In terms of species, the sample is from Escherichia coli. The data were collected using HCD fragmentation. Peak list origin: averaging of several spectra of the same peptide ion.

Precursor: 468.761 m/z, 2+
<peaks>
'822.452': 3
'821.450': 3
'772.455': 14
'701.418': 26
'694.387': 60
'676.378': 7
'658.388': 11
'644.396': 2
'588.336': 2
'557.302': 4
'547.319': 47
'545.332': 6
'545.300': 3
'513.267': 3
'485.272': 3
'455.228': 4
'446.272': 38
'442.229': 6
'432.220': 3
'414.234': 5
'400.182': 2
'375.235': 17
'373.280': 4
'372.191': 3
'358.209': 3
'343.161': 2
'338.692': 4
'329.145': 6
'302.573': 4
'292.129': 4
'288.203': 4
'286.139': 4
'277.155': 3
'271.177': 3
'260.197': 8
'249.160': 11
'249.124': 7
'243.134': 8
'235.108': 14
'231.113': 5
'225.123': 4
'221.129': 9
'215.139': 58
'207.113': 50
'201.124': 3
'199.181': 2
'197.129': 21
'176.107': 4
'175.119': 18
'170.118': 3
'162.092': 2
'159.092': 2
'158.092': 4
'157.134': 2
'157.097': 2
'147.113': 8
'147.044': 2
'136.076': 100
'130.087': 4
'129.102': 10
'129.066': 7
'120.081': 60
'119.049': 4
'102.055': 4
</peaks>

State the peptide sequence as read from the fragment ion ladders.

The precursor m/z of 468.761 at charge 2+ translates to a neutral mass of 935.507 Da.

y ladder, starting at 19.018 for water plus a proton, read from the C-terminus:
y1 175.119: +156.101 = R
y2 288.203: +113.084 = L/I
y3 375.235: +87.032 = S
y4 446.272: +71.037 = A
y5 547.319: +101.047 = T
y6 694.387: +147.068 = F
Interval from the last y ion to the full peptide (MH+): 242.13 = a gap consistent with E + L/I, or K + N

Partial sequence: [242.13]FTASLR. Leu and Ile weigh the same, so both are written L.

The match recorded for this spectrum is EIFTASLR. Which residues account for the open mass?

- EI: calculated 242.127, observed 242.13
Calculated mass 935.508 Da; observed 935.507 Da.

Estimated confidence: 0.99
Peak labels: 175.119 = y1 | 288.203 = y2 | 375.235 = y3 | 446.272 = y4 | 547.319 = y5 | 694.387 = y6 | 243.134 = b2 | 158.092 = y1-NH3 | 271.177 = y2-NH3 | 358.209 = y3-NH3 | 676.378 = y6-H2O | 338.692 = y6-H2O²⁺ | 225.123 = b2-H2O | 372.191 = b3-H2O | 102.055 = a1 | 215.139 = a2 | 201.124 = SL internal | 221.129 = FT-CO internal | 231.113 = FT-H2O internal | 249.124 = FT internal | 120.081 = F immonium